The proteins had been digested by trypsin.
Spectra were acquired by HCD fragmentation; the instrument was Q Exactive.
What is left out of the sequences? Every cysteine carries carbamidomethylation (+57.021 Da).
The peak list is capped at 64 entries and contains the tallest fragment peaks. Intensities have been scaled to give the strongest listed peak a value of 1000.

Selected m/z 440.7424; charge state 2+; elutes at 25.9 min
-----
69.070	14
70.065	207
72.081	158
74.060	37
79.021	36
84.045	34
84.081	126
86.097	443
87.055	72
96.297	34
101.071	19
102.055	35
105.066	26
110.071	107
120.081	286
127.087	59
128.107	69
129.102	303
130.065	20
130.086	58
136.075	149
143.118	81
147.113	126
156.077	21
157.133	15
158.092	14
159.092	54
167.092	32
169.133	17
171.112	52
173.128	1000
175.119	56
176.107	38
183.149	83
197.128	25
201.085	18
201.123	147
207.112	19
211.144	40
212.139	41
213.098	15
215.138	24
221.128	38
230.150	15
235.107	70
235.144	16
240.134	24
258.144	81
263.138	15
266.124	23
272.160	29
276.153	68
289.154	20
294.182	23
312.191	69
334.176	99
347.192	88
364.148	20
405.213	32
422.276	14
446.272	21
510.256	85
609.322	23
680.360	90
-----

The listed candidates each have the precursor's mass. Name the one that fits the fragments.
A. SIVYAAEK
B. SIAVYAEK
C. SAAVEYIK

SIAVYAEK, listed as B. Match counts for b and y ions: 5 for A, 8 for B and 1 for C.

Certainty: 99%
Fragment ions: 173.128 -> a2, 86.097 -> imm L/I, 129.102 -> y1-H2O, 72.081 -> imm V, 136.075 -> imm Y, 201.123 -> b2, 84.081 -> imm K-NH3, 147.113 -> y1, 334.176 -> int. AVY, 680.360 -> y6, 347.192 -> y3, 510.256 -> y4, 258.144 -> y2-H2O, 143.118 -> int. AV-CO, 235.107 -> int. YA, 276.153 -> y2, 130.086 -> y1-NH3, 171.112 -> int. AV, 102.055 -> imm E, 84.045 -> imm E-H2O, 405.213 -> int. AVYA, 272.160 -> b3, 609.322 -> y5, 364.148 -> int. YAE, 207.112 -> int. YA-CO, 201.085 -> int. AE, 235.144 -> int. VY-CO, 263.138 -> int. VY